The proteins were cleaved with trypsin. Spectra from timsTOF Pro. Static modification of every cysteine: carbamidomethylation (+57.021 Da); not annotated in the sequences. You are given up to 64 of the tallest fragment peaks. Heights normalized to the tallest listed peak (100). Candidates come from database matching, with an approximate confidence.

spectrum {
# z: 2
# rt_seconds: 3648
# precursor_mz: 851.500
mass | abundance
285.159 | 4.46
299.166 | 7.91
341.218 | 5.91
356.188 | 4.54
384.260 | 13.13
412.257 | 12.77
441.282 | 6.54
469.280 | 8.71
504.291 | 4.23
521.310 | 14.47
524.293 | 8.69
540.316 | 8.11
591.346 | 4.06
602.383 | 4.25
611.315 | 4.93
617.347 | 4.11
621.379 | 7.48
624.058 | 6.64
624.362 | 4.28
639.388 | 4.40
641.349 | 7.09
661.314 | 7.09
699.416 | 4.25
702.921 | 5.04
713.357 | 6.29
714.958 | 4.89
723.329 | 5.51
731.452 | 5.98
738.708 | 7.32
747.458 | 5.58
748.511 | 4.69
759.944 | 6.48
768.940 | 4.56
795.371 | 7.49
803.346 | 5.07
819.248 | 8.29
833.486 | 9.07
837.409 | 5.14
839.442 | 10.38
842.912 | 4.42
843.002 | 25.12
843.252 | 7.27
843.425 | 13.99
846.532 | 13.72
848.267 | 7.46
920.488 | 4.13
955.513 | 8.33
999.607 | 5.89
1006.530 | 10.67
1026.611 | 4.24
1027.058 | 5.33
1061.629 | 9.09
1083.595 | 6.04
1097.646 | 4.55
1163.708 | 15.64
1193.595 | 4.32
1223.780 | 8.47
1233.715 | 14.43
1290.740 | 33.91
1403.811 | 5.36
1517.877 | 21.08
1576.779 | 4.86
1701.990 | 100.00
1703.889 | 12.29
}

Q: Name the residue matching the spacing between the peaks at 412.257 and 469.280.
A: The gap is 57.023, which matches glycine (G), residue mass 57.021.

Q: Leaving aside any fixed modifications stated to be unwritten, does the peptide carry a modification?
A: None to report.

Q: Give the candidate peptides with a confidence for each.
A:
  IANLGATTNVLLNFLK (prob. 99%)

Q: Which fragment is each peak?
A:
299.166  b3
341.218  int LLN
384.260  a4
412.257  b4
441.282  a5
469.280  b5
504.291  y4-NH3
521.310  y4
540.316  b6
641.349  b7
839.442  b9-NH3
843.002  parent-NH3 2+
846.532  y7
955.513  b10
1061.629  y9
1233.715  y11
1290.740  y12
1403.811  y13
1517.877  y14
1701.990  parent